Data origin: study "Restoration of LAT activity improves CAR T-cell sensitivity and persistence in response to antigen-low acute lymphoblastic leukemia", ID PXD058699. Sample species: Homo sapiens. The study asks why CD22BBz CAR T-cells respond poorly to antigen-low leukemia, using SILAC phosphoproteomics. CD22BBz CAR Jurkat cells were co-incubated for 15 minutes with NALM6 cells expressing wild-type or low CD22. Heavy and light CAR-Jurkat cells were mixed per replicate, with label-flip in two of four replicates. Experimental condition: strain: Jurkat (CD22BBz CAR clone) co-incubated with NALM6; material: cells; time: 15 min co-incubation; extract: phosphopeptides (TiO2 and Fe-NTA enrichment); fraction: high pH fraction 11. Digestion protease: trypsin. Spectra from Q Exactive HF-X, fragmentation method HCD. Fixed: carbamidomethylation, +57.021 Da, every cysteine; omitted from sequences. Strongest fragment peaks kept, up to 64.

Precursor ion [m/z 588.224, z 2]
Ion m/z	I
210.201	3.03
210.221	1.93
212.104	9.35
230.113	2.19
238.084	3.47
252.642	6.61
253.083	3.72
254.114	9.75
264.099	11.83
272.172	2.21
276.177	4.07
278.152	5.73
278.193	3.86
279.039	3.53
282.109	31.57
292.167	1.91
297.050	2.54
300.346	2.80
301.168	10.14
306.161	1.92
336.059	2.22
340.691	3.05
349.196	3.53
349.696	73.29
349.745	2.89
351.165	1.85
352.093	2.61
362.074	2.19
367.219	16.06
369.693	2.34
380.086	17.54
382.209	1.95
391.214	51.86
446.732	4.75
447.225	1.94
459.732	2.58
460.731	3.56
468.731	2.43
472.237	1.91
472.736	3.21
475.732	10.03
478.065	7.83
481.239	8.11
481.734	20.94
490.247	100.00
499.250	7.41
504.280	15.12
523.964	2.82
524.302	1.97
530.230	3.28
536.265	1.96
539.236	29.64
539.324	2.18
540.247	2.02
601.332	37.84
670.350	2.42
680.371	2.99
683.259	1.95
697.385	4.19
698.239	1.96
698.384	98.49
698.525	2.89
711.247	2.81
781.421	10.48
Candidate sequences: {"S[+79.9663]ET[+79.9663]PPHWR[+6.0201]": "99%"}
Calculated mass: 1174.4305 Da | Matched intensity: 54% | From protein: Peptidyl-prolyl cis-trans isomerase G (PPIG, Q13427) | Neutral mass: 1174.433 Da | Stretches of unproven order: S1-E2, W7-R8
Annotation:
367.219 y2
504.280 y3
601.332 y4
301.168 y4^2+
698.384 y5
349.696 y5^2+
297.050 b2
478.065 b3
781.421 y6-H3PO4
391.214 y6-H3PO4^2+
279.039 b2-H2O
380.086 b3-H3PO4
711.247 b6-H3PO4
539.236 prec-H3PO4^2+